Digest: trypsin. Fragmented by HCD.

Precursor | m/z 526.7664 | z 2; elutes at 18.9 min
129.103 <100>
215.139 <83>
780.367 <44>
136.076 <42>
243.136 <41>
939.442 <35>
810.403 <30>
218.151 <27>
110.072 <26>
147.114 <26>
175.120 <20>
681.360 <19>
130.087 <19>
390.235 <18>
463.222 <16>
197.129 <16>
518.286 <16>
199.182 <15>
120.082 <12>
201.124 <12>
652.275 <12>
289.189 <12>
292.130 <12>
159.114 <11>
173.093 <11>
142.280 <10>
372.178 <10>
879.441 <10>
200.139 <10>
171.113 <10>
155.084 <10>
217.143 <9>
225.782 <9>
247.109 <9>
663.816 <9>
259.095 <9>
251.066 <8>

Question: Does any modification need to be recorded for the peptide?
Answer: Nope.

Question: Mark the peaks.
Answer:
m/z 136.076: immonium Y
m/z 155.084: int. TA-H2O
m/z 173.093: int. TA
m/z 200.139: y2-H2O+
m/z 201.124: y2-NH3+
m/z 215.139: a2+
m/z 218.151: y2+
m/z 243.136: b2+
m/z 259.095: int. EE
m/z 289.189: y3+
m/z 292.130: int. YQ
m/z 372.178: b3+
m/z 390.235: y4+
m/z 681.360: y6+
m/z 810.403: y7+
m/z 939.442: y8+

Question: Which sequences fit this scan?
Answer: {"LEEYQTAKA": "99%"}

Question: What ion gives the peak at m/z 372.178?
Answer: m/z 372.178 is identified as b3+, representing the first 3 residues (LEE), charge 1+.